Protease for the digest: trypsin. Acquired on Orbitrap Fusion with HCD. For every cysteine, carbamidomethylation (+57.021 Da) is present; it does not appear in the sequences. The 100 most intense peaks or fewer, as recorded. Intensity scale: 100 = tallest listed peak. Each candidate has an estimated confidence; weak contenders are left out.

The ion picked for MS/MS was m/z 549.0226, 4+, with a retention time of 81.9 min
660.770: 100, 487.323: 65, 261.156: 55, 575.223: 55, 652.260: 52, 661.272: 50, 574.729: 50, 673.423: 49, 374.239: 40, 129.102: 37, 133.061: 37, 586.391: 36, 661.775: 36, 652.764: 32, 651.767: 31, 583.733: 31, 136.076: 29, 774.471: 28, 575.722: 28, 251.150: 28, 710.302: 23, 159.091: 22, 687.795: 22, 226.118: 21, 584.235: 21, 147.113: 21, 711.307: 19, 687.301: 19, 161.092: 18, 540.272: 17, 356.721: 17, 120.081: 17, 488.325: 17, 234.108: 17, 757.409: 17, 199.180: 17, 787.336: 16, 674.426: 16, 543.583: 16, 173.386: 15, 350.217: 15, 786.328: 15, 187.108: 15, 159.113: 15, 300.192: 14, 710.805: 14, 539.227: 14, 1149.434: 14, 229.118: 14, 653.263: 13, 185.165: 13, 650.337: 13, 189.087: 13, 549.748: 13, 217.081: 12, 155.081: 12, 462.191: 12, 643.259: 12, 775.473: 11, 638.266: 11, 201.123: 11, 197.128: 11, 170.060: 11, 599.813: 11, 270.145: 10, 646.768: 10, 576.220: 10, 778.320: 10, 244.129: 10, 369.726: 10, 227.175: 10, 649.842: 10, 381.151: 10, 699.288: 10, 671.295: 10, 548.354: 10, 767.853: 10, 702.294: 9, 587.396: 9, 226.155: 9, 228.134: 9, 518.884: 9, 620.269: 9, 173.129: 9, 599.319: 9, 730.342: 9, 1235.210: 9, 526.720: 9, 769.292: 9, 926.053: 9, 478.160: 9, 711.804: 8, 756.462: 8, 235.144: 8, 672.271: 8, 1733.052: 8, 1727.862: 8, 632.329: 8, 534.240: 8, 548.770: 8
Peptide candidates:
- QDHNGFSHQDPGVTSVLLNK | 99%
Modified residues: none; Molecular formula: C94H145N29O32; Theoretical neutral mass: 2192.0610 Da; Matched intensity: 64%; Observed mass: 2192.061 Da
Fragment assignments:
ion	m/z
Imm-F	120.08
y1-H2O	129.10
y1	147.11
int(PG)	155.08
int(SV-CO)	159.11
int(TS-CO)	161.09
int(VT-CO)	173.13
int(SV)	187.11
int(TS)	189.09
int(LL-CO)	199.18
int(VT)	201.12
int(LL)	227.18
int(LN)	228.13
y2-NH3	244.13
y2	261.16
int(SVL)	300.19
y3	374.24
b3	381.15
b8++	462.19
y4	487.32
y4 isotope	488.33
b10-H2O++	574.73
b10-NH3++	575.22
b10-NH3++ isotope	575.72
b10-NH3++ 2nd isotope	576.22
b10++	583.73
b10++ isotope	584.24
y5	586.39
y5 isotope	587.40
b12-H2O++	651.77
b12-NH3++	652.26
b12-NH3++ isotope	652.76
b12-NH3++ 2nd isotope	653.26
b12++	660.77
b12++ isotope	661.27
b12++ 2nd isotope	661.78
y6	673.42
y6 isotope	674.43
b6	699.29
b13++	710.30
b13++ isotope	710.81
b13++ 2nd isotope	711.31
b13++ 3rd isotope	711.80
y7-H2O	756.46
b7-NH3	769.29
y7	774.47
y7 isotope	775.47
b10-NH3	1149.43